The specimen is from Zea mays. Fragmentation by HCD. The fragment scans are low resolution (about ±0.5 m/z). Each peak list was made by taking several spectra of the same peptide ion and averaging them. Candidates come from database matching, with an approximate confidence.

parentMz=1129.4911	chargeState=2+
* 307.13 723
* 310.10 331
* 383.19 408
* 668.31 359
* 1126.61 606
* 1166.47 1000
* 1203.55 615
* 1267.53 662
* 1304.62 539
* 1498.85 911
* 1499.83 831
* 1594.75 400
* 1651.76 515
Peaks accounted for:
1166.47 → y10
307.13 → y2
1267.53 → y11
1651.76 → y15
1594.75 → y14
668.31 → y5
What it could be:
- IWC(cam)FGPETTGPNMVVDM(ox)C(cam)K | 80%
- IWC(cam)FGPETTGPNM(ox)VVDMC(cam)K | 10%
The site of the modification is ambiguous.